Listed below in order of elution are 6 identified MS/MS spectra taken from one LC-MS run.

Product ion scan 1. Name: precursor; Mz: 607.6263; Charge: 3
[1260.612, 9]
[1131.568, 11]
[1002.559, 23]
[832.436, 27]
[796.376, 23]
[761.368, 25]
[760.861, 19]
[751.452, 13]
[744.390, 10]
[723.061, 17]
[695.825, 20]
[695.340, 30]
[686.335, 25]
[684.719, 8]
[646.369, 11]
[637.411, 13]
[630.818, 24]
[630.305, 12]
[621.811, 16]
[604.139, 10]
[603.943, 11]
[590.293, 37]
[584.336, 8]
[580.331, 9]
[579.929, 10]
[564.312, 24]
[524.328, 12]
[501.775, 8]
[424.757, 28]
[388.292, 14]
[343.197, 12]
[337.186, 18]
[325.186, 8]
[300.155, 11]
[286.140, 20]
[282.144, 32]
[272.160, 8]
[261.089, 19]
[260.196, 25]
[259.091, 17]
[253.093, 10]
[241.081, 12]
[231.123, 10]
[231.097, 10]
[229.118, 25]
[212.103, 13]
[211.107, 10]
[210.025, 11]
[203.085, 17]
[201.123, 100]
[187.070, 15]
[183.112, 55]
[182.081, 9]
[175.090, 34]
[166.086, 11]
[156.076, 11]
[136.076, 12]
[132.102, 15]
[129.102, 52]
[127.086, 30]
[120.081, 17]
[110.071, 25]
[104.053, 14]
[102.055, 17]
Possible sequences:
* EVAMEEEGLADEEKKL at M+1 (very strong, 99%)
Protein: Serine/threonine-protein kinase 38-like (STK38L, Q9Y2H1)
Measured neutral mass: 1819.857 Da (M+1 peak)
Stretches of unproven order: E1-V2, G8-L9, A10-D11
Ions assigned:
[1260.612, 9] "none"
[1131.568, 11] "none"
[1002.559, 23] "none"
[832.436, 27] "y7"
[796.376, 23] "y14²⁺"
[761.368, 25] "y13²⁺+i"
[760.861, 19] "y13²⁺"
[751.452, 13] "none"
[744.390, 10] "none"
[723.061, 17] "none"
[695.825, 20] "none"
[695.340, 30] "y12²⁺"
[686.335, 25] "y12-H2O²⁺"
[684.719, 8] "none"
[646.369, 11] "y5"
[637.411, 13] "none"
[630.818, 24] "y11²⁺"
[630.305, 12] "none"
[621.811, 16] "y11-H2O²⁺"
[604.139, 10] "none"
[603.943, 11] "none"
[590.293, 37] "none"
[584.336, 8] "none"
[580.331, 9] "none"
[579.929, 10] "none"
[564.312, 24] "none"
[524.328, 12] "none"
[501.775, 8] "y9²⁺"
[424.757, 28] "none"
[388.292, 14] "y3"
[343.197, 12] "none"
[337.186, 18] "none"
[325.186, 8] "none"
[300.155, 11] "b3"
[286.140, 20] "none"
[282.144, 32] "b3-H2O"
[272.160, 8] "a3"
[261.089, 19] "int(ME)"
[260.196, 25] "y2"
[259.091, 17] "int(EE)"
[253.093, 10] "none"
[241.081, 12] "int(EE-H2O)"
[231.123, 10] "none"
[231.097, 10] "int(EE-CO)"
[229.118, 25] "b2"
[212.103, 13] "none"
[211.107, 10] "b2-H2O"
[210.025, 11] "none"
[203.085, 17] "int(AM)"
[201.123, 100] "a2"
[187.070, 15] "int(EG)"
[183.112, 55] "none"
[182.081, 9] "none"
[175.090, 34] "int(AM-CO)"
[166.086, 11] "none"
[156.076, 11] "none"
[136.076, 12] "none"
[132.102, 15] "y1"
[129.102, 52] "none"
[127.086, 30] "none"
[120.081, 17] "none"
[110.071, 25] "none"
[104.053, 14] "imm M"
[102.055, 17] "a1"

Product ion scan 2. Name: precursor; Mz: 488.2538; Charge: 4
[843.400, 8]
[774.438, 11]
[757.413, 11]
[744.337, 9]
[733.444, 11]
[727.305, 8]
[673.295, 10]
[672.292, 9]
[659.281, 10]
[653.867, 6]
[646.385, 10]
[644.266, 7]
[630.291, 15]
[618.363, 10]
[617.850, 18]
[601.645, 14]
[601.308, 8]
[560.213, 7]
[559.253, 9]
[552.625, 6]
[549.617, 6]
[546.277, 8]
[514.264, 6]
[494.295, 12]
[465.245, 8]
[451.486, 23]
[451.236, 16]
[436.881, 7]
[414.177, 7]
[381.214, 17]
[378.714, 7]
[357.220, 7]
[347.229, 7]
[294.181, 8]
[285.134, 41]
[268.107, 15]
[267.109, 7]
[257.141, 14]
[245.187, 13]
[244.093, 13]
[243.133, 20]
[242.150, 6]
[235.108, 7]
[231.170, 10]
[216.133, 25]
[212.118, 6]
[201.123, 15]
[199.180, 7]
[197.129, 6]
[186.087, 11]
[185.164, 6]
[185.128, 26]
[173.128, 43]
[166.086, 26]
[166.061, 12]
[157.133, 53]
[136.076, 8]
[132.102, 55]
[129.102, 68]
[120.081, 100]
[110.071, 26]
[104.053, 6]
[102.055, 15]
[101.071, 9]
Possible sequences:
* FHETEAPRPKDFLSKF at M+1 (very strong, 99%)
Protein: NADH dehydrogenase [ubiquinone] 1 alpha subcomplex subunit 6 (NDUFA6, P56556)
Measured neutral mass: 1948.986 Da (M+1 peak)
Stretches of unproven order: T4-E5, P7-D11
Ions assigned:
[843.400, 8] "none"
[774.438, 11] "none"
[757.413, 11] "none"
[744.337, 9] "none"
[733.444, 11] "none"
[727.305, 8] "none"
[673.295, 10] "none"
[672.292, 9] "none"
[659.281, 10] "none"
[653.867, 6] "none"
[646.385, 10] "none"
[644.266, 7] "b5"
[630.291, 15] "none"
[618.363, 10] "none"
[617.850, 18] "y10²⁺"
[601.645, 14] "y15³⁺+i"
[601.308, 8] "y15³⁺"
[560.213, 7] "none"
[559.253, 9] "none"
[552.625, 6] "none"
[549.617, 6] "none"
[546.277, 8] "none"
[514.264, 6] "none"
[494.295, 12] "y4"
[465.245, 8] "none"
[451.486, 23] "y15⁴⁺+i"
[451.236, 16] "y15⁴⁺"
[436.881, 7] "b11³⁺"
[414.177, 7] "b3"
[381.214, 17] "y3"
[378.714, 7] "none"
[357.220, 7] "none"
[347.229, 7] "none"
[294.181, 8] "y2"
[285.134, 41] "b2"
[268.107, 15] "none"
[267.109, 7] "none"
[257.141, 14] "a2"
[245.187, 13] "none"
[244.093, 13] "none"
[243.133, 20] "none"
[242.150, 6] "none"
[235.108, 7] "none"
[231.170, 10] "none"
[216.133, 25] "none"
[212.118, 6] "none"
[201.123, 15] "none"
[199.180, 7] "none"
[197.129, 6] "none"
[186.087, 11] "none"
[185.164, 6] "none"
[185.128, 26] "none"
[173.128, 43] "none"
[166.086, 26] "y1"
[166.061, 12] "none"
[157.133, 53] "none"
[136.076, 8] "none"
[132.102, 55] "none"
[129.102, 68] "none"
[120.081, 100] "imm F"
[110.071, 26] "imm H"
[104.053, 6] "none"
[102.055, 15] "imm E"
[101.071, 9] "none"

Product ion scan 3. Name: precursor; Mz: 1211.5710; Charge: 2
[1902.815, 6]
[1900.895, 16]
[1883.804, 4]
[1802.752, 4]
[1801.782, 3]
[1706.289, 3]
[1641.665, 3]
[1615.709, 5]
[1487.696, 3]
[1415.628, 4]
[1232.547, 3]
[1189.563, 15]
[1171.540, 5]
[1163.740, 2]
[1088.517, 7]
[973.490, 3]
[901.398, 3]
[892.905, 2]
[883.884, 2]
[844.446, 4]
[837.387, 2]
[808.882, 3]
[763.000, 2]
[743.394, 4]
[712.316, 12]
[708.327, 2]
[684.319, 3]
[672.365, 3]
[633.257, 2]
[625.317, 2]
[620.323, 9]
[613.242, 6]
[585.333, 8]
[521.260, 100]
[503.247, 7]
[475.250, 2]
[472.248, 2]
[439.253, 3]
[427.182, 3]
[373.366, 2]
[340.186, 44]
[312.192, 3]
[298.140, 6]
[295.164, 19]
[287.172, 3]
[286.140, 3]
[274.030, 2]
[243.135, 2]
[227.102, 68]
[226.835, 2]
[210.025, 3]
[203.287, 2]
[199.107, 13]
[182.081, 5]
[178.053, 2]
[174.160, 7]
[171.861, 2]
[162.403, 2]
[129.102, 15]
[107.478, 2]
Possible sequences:
* GQTGKISATEDTPEAEGEVPELY at M+1 (very strong, 99%)
Protein: KIF-binding protein (KIFBP, Q96EK5)
Measured neutral mass: 2421.127 Da (M+1 peak)
Stretches of unproven order: G1-K5, P13-E14, A15-E16, G17-E18, P20-E21
Ions assigned:
[1902.815, 6] "none"
[1900.895, 16] "b19"
[1883.804, 4] "b19-NH3"
[1802.752, 4] "none"
[1801.782, 3] "b18"
[1706.289, 3] "none"
[1641.665, 3] "none"
[1615.709, 5] "b16"
[1487.696, 3] "none"
[1415.628, 4] "none"
[1232.547, 3] "y11"
[1189.563, 15] "b12"
[1171.540, 5] "b12-H2O"
[1163.740, 2] "none"
[1088.517, 7] "b11"
[973.490, 3] "b10"
[901.398, 3] "b18²⁺"
[892.905, 2] "b18-NH3²⁺"
[883.884, 2] "none"
[844.446, 4] "b9"
[837.387, 2] "none"
[808.882, 3] "none"
[763.000, 2] "none"
[743.394, 4] "b8"
[712.316, 12] "none"
[708.327, 2] "b14²⁺"
[684.319, 3] "none"
[672.365, 3] "b7"
[633.257, 2] "none"
[625.317, 2] "none"
[620.323, 9] "y5"
[613.242, 6] "int(PEAEGE)"
[585.333, 8] "b6"
[521.260, 100] "y4"
[503.247, 7] "y4-H2O"
[475.250, 2] "none"
[472.248, 2] "b5"
[439.253, 3] "int(VPEL)"
[427.182, 3] "int(PEAE)"
[373.366, 2] "none"
[340.186, 44] "int(PEL)"
[312.192, 3] "none"
[298.140, 6] "int(PEA)"
[295.164, 19] "y2"
[287.172, 3] "int(TGK)"
[286.140, 3] "int(GEV)"
[274.030, 2] "none"
[243.135, 2] "none"
[227.102, 68] "int(PE)"
[226.835, 2] "none"
[210.025, 3] "none"
[203.287, 2] "none"
[199.107, 13] "int(TP)"
[182.081, 5] "y1"
[178.053, 2] "none"
[174.160, 7] "none"
[171.861, 2] "none"
[162.403, 2] "none"
[129.102, 15] "none"
[107.478, 2] "none"

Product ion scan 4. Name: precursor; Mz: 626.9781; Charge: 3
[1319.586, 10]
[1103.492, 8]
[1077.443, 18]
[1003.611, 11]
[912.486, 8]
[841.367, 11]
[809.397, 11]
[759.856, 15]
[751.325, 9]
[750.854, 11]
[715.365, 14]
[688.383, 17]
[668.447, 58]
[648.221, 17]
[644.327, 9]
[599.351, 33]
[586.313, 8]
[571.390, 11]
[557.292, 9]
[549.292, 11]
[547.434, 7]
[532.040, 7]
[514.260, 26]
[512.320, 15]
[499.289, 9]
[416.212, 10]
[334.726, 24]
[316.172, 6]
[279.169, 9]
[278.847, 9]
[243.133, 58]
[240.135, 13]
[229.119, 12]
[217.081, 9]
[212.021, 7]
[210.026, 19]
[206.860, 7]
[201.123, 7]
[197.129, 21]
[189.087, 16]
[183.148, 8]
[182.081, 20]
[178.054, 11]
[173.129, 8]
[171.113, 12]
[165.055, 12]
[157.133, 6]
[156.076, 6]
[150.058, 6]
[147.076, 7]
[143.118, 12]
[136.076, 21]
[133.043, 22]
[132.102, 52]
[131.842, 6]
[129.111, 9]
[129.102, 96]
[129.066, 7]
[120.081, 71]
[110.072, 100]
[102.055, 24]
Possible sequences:
* SEKAGLEC[Carbamidomethyl]SDIEKAVEL at M+1 (very strong, 99%)
Protein: Kalirin (KALRN, O60229)
Measured neutral mass: 1877.912 Da (M+1 peak)
Stretches of unproven order: S1-E2, K3-A4, G5-L6, C8-D10, K13-A14
Ions assigned:
[1319.586, 10] "b12"
[1103.492, 8] "none"
[1077.443, 18] "b10"
[1003.611, 11] "none"
[912.486, 8] "none"
[841.367, 11] "none"
[809.397, 11] "b15²⁺"
[759.856, 15] "b14²⁺"
[751.325, 9] "none"
[750.854, 11] "b14-H2O²⁺"
[715.365, 14] "b7"
[688.383, 17] "y6"
[668.447, 58] "none"
[648.221, 17] "none"
[644.327, 9] "none"
[599.351, 33] "none"
[586.313, 8] "b6"
[571.390, 11] "none"
[557.292, 9] "none"
[549.292, 11] "none"
[547.434, 7] "none"
[532.040, 7] "none"
[514.260, 26] "none"
[512.320, 15] "none"
[499.289, 9] "none"
[416.212, 10] "b4"
[334.726, 24] "none"
[316.172, 6] "none"
[279.169, 9] "none"
[278.847, 9] "none"
[243.133, 58] "y2-H2O"
[240.135, 13] "none"
[229.119, 12] "none"
[217.081, 9] "b2"
[212.021, 7] "none"
[210.026, 19] "none"
[206.860, 7] "none"
[201.123, 7] "none"
[197.129, 21] "none"
[189.087, 16] "a2"
[183.148, 8] "none"
[182.081, 20] "none"
[178.054, 11] "none"
[173.129, 8] "none"
[171.113, 12] "none"
[165.055, 12] "none"
[157.133, 6] "none"
[156.076, 6] "none"
[150.058, 6] "none"
[147.076, 7] "none"
[143.118, 12] "none"
[136.076, 21] "none"
[133.043, 22] "imm C(cam)"
[132.102, 52] "y1"
[131.842, 6] "none"
[129.111, 9] "none"
[129.102, 96] "none"
[129.066, 7] "none"
[120.081, 71] "none"
[110.072, 100] "none"
[102.055, 24] "imm E"

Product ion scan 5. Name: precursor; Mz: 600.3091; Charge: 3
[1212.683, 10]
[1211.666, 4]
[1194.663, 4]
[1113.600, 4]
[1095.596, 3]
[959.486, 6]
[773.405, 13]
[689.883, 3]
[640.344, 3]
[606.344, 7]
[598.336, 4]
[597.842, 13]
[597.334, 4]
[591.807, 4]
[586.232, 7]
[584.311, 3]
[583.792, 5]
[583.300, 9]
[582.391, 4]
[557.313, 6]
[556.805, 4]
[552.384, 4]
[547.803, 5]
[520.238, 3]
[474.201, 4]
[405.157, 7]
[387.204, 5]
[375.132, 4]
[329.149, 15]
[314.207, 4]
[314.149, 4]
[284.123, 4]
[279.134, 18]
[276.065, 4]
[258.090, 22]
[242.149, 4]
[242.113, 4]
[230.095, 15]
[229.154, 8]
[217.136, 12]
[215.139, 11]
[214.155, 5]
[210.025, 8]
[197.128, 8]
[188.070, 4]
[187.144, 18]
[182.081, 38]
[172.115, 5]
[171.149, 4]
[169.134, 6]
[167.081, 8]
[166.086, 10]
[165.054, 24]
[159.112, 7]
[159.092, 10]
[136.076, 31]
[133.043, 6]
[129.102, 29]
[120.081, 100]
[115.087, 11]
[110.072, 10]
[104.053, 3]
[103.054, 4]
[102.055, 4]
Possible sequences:
* KKPVVDC[Carbamidomethyl]VVSVPC[Carbamidomethyl]FY at M+2 (strong, 90%)
Protein: Heat shock 70 kDa protein 4 (HSPA4, P34932)
Measured neutral mass: 1797.905 Da (M+2 peak)
Stretches of unproven order: P3-V5, D6-S10, P12-C13
Ions assigned:
[1212.683, 10] "none"
[1211.666, 4] "b11"
[1194.663, 4] "b11-NH3"
[1113.600, 4] "none"
[1095.596, 3] "b10-NH3"
[959.486, 6] "none"
[773.405, 13] "none"
[689.883, 3] "none"
[640.344, 3] "none"
[606.344, 7] "b11²⁺"
[598.336, 4] "none"
[597.842, 13] "none"
[597.334, 4] "b11-H2O²⁺"
[591.807, 4] "none"
[586.232, 7] "y4"
[584.311, 3] "none"
[583.792, 5] "none"
[583.300, 9] "none"
[582.391, 4] "none"
[557.313, 6] "none"
[556.805, 4] "b10²⁺"
[552.384, 4] "b5"
[547.803, 5] "b10-H2O²⁺"
[520.238, 3] "none"
[474.201, 4] "int(VVDC[Carbamidomethyl])"
[405.157, 7] "int(PC[Carbamidomethyl]F)"
[387.204, 5] "none"
[375.132, 4] "int(VDC[Carbamidomethyl])"
[329.149, 15] "y2"
[314.207, 4] "none"
[314.149, 4] "none"
[284.123, 4] "none"
[279.134, 18] "none"
[276.065, 4] "int(DC[Carbamidomethyl])"
[258.090, 22] "int(PC[Carbamidomethyl])"
[242.149, 4] "none"
[242.113, 4] "none"
[230.095, 15] "int(PC[Carbamidomethyl]-CO)"
[229.154, 8] "none"
[217.136, 12] "none"
[215.139, 11] "none"
[214.155, 5] "none"
[210.025, 8] "none"
[197.128, 8] "int(PV)"
[188.070, 4] "none"
[187.144, 18] "none"
[182.081, 38] "y1"
[172.115, 5] "none"
[171.149, 4] "none"
[169.134, 6] "int(PV-CO)"
[167.081, 8] "none"
[166.086, 10] "none"
[165.054, 24] "none"
[159.112, 7] "none"
[159.092, 10] "none"
[136.076, 31] "imm Y"
[133.043, 6] "imm C(cam)"
[129.102, 29] "b2²⁺"
[120.081, 100] "imm F"
[115.087, 11] "none"
[110.072, 10] "none"
[104.053, 3] "none"
[103.054, 4] "none"
[102.055, 4] "none"

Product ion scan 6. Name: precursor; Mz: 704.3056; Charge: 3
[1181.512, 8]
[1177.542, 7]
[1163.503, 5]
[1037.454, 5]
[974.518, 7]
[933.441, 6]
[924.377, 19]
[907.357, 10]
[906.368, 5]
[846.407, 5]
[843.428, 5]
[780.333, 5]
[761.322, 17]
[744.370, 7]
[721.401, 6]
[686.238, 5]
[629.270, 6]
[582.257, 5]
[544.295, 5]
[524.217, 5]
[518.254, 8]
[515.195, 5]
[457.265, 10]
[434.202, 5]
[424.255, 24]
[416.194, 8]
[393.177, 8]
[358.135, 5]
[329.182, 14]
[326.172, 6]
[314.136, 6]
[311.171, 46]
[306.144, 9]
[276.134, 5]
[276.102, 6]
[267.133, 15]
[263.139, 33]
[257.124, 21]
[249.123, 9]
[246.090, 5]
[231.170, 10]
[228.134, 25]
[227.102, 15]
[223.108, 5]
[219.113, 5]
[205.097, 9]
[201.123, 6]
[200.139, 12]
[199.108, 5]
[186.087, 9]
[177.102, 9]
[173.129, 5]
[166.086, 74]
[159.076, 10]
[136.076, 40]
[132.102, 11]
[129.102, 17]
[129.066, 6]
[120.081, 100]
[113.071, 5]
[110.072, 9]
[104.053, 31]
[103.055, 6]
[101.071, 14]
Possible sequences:
* AGQFNQDYLSGMAANMSGTF at M+1 (strong, 90%)
Protein: Annexin A11 (ANXA11, P50995)
Measured neutral mass: 2109.895 Da (M+1 peak)
Stretches of unproven order: A1-G2, F4-D7, L9-G11, M12-G18
Ions assigned:
[1181.512, 8] "b11"
[1177.542, 7] "none"
[1163.503, 5] "b11-H2O"
[1037.454, 5] "none"
[974.518, 7] "none"
[933.441, 6] "none"
[924.377, 19] "b8"
[907.357, 10] "b8-NH3"
[906.368, 5] "b8-H2O"
[846.407, 5] "none"
[843.428, 5] "none"
[780.333, 5] "y8-H2O"
[761.322, 17] "b7"
[744.370, 7] "none"
[721.401, 6] "none"
[686.238, 5] "none"
[629.270, 6] "b6-NH3"
[582.257, 5] "none"
[544.295, 5] "none"
[524.217, 5] "y5-H2O"
[518.254, 8] "none"
[515.195, 5] "none"
[457.265, 10] "none"
[434.202, 5] "none"
[424.255, 24] "none"
[416.194, 8] "none"
[393.177, 8] "y4-H2O"
[358.135, 5] "int(NQD)"
[329.182, 14] "none"
[326.172, 6] "none"
[314.136, 6] "none"
[311.171, 46] "none"
[306.144, 9] "y3-H2O"
[276.134, 5] "int(QF)"
[276.102, 6] "int(SGM)"
[267.133, 15] "y2"
[263.139, 33] "none"
[257.124, 21] "b3"
[249.123, 9] "y2-H2O"
[246.090, 5] "int(NM)"
[231.170, 10] "none"
[228.134, 25] "none"
[227.102, 15] "none"
[223.108, 5] "none"
[219.113, 5] "none"
[205.097, 9] "none"
[201.123, 6] "int(LS)"
[200.139, 12] "none"
[199.108, 5] "none"
[186.087, 9] "int(GQ)"
[177.102, 9] "none"
[173.129, 5] "int(LS-CO)"
[166.086, 74] "y1"
[159.076, 10] "int(GT)"
[136.076, 40] "imm Y"
[132.102, 11] "none"
[129.102, 17] "none"
[129.066, 6] "b2"
[120.081, 100] "imm F"
[113.071, 5] "none"
[110.072, 9] "none"
[104.053, 31] "imm M"
[103.055, 6] "none"
[101.071, 14] "a2"

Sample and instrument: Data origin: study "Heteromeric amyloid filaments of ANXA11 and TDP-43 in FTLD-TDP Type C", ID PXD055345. Sample: Homo sapiens. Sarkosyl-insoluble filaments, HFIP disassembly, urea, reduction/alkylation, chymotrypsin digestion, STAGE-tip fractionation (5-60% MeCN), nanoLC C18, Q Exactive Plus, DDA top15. Conditions of this sample: material: prefrontal cortex, sarkosyl-insoluble filament extract; clinical group: FTLD-TDP type C; extract: sarkosyl-insoluble, chymotrypsin digest; fraction: 1. Protein cleavage by chymotrypsin. Mass spectrometer Q Exactive Plus, fragmentation HCD.